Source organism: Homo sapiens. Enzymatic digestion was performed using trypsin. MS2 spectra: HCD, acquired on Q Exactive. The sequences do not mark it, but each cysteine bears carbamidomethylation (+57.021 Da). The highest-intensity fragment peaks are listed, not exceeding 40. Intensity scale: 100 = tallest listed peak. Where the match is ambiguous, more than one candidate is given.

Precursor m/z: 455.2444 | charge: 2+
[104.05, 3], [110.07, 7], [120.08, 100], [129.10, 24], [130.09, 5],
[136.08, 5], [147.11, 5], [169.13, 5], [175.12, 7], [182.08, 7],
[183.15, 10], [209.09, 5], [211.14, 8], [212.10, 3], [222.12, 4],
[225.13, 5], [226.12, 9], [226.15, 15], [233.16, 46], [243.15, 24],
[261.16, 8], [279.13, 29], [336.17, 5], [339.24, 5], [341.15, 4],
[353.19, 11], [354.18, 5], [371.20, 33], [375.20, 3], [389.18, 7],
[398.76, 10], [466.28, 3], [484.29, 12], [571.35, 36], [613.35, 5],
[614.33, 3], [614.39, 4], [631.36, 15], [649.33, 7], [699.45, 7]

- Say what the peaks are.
  F immonium = 120.08, Y immonium = 136.08, y1 = 182.08, int. QP = 226.12, a2 = 233.16, int. NK = 243.15, b2 = 261.16, y2 = 279.13, int. NKQ = 371.20, b3 = 375.20, y3-H2O = 389.18, int. LNKQ = 484.29, b5-H2O = 613.35, b5-NH3 = 614.33, b5 = 631.36, y5 = 649.33

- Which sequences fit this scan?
  FLNKQPY 98%

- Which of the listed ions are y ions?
  y1, y2 and y5.